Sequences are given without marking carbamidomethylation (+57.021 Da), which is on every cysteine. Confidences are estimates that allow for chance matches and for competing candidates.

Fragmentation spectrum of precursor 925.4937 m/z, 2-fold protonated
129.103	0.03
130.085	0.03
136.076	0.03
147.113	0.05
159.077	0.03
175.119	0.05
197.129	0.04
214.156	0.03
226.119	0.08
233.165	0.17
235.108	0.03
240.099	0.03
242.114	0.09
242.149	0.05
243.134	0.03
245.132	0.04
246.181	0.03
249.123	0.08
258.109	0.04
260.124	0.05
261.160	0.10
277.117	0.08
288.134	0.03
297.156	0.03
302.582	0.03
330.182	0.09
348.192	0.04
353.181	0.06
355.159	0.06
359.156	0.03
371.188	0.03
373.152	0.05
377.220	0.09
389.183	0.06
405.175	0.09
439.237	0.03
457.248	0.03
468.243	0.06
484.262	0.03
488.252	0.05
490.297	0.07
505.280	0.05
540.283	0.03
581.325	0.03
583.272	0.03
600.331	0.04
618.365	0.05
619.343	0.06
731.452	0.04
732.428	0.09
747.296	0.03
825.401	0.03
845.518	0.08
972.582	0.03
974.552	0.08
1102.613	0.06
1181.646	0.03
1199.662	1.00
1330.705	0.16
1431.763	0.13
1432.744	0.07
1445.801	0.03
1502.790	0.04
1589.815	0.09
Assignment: LFSATMPQEILELTTR
Assignment confidence: 99%
Modified residues: none
Precursor error: +4.0 ppm
Share of listed intensity explained: 67%
Bonds covered: 13 of 15
Source protein: RNA helicase (PF3D7_1468700, Q8IKF0)
Observed mass: 1848.973 Da
Residues whose order the peaks leave open: L1-F2
Fragment ions:
| m/z | ion |
|---|---|
| 159.077 | internal SA |
| 175.119 | y1 |
| 226.119 | internal PQ |
| 233.165 | a2 |
| 235.108 | internal FS |
| 240.099 | internal QE-H2O |
| 242.114 | internal SAT-H2O |
| 243.134 | internal EI |
| 258.109 | internal QE |
| 260.124 | internal SAT |
| 261.160 | b2 |
| 330.182 | b3-H2O |
| 348.192 | b3 |
| 355.159 | internal PQE |
| 377.220 | y3 |
| 468.243 | internal PQEI |
| 490.297 | y4 |
| 600.331 | y10++ |
| 619.343 | y5 |
| 732.428 | y6 |
| 845.518 | y7 |
| 974.552 | y8 |
| 1102.613 | y9 |
| 1181.646 | y10-H2O |
| 1199.662 | y10 |
| 1330.705 | y11 |
| 1431.763 | y12 |
| 1502.790 | y13 |
| 1589.815 | y14 |

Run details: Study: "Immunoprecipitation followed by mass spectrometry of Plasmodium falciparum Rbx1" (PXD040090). Sample: Plasmodium falciparum 3D7. Sample details: treatment: Myc-Trap immunoprecipitation; extract: anti-Myc immunoprecipitate eluate. Digest: trypsin. Mass spectrometer: Q Exactive HF. Fragmentation method: HCD.